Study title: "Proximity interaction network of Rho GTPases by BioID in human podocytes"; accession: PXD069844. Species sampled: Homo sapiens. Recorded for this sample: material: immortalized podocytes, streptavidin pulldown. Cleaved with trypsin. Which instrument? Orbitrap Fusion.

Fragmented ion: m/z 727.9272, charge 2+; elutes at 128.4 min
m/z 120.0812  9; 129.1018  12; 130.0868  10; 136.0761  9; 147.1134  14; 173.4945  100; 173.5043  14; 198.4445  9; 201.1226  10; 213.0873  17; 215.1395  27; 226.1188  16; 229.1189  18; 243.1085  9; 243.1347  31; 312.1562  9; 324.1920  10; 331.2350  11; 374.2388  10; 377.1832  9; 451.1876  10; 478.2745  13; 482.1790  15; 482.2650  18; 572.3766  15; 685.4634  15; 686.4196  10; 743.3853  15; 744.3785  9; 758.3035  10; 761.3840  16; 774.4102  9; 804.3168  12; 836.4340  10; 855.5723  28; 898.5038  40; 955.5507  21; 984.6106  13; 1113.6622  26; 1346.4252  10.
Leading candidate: ELVEEGLLIQALK, probability 99%
Chemical formula: C66H115N15O21; Theoretical neutral mass: 1453.8392 Da; Precursor error: +0.4 ppm; Explained intensity: 32%; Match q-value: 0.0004; Protein match: Dynein regulatory complex protein 11 (IQCA1, Q86XH1); Precursor neutral mass: 1453.840 Da
Explained peaks: 147.11 (y1), 331.24 (y3), 572.38 (y5), 685.46 (y6), 855.57 (y8), 984.61 (y9), 1113.66 (y10), 243.13 (b2), 129.10 (y1-H2O), 130.09 (y1-NH3), 324.19 (b3-H2O), 215.14 (a2)
Probably mixed in: TPSFGISAPQVSIPDVNVNLK/3 at m/z 728.40, with 374.24 (y3), 686.42 (y6), 761.38 (b8), 898.50 (y8)